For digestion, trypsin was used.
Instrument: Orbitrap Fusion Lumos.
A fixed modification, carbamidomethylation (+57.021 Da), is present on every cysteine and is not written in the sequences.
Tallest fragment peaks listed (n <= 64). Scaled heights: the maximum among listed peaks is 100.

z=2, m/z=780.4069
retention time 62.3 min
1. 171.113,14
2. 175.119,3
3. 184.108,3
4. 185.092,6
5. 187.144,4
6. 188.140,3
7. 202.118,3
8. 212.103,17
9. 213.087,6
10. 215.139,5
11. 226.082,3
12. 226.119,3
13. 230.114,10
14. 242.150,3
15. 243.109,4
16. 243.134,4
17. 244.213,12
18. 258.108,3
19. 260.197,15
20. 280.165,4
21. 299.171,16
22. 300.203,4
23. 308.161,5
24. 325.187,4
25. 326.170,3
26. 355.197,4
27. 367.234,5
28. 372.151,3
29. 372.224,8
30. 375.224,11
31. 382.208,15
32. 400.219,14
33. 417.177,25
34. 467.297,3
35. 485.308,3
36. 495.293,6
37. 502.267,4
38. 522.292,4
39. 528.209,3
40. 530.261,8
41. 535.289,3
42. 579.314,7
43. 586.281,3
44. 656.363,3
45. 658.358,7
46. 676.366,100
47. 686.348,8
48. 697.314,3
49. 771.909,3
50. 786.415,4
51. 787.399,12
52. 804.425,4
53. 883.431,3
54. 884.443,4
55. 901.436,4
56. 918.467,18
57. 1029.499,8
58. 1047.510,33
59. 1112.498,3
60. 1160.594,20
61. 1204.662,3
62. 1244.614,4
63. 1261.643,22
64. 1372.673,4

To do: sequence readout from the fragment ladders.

The 2+ precursor ion, m/z 780.4069, has neutral mass 1558.799 Da.

Beginning at water plus a proton (19.018), read the y ions from the C-terminus:
y2 260.197: +241.179 = tentatively K + L/I, order unknown
y3 375.224: +115.027 = D
y4 522.292: +147.068 = F
y5 579.314: +57.022 = G
y6 676.366: +97.052 = P
y7 804.425: +128.059 = Q
y8 918.467: +114.042 = N
y9 1047.510: +129.043 = E
y10 1160.594: +113.084 = L/I
y11 1261.643: +101.049 = T
Remaining mass between the last y ion and MH+: 298.16 = an unread stretch

b series, N-terminal residue first, counted from a proton (1.007):
b2 171.113: +170.106 = tentatively A + V, or G + L/I, order unknown
b3 299.171: +128.058 = Q
b4 400.219: +101.048 = T
b? 884.443: +484.224 = an unread stretch

Sequence with mass gaps: [170.106]QTLENQPGFD[241.179]. L = Leu or Ile.

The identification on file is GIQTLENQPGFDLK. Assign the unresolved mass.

170.106 Da is GI, whose residues add up to 170.106.
241.179 Da is LK, whose residues add up to 241.179.
The whole peptide comes to 1558.799 Da, against 1558.799 measured.

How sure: confident
Identified fragments:
- y2, 260.197
- y3, 375.224
- y4, 522.292
- y5, 579.314
- y6, 676.366
- y7, 804.425
- y8, 918.467
- y9, 1047.510
- y10, 1160.594
- y11, 1261.643
- b2, 171.113
- b3, 299.171
- b4, 400.219
- b8, 884.443
- y6-H2O, 658.358
- y7-H2O, 786.415
- y7-NH3, 787.399
- y8-NH3, 901.436
- y9-H2O, 1029.499
- y11-NH3, 1244.614
- y12-NH3, 1372.673
- y12-H2O^2, 686.348
- b4-H2O, 382.208
- b5-H2O, 495.293
- a4, 372.224
- int TL-CO, 187.144
- int QT-CO, 202.118
- int QT-H2O, 212.103
- int TL, 215.139
- int QP, 226.119
- int QT, 230.114
- int IQ, 242.150
- int NQ, 243.109
- int LE, 243.134
- int ENQ, 372.151
- int PGFD, 417.177
- int PGFDL, 530.261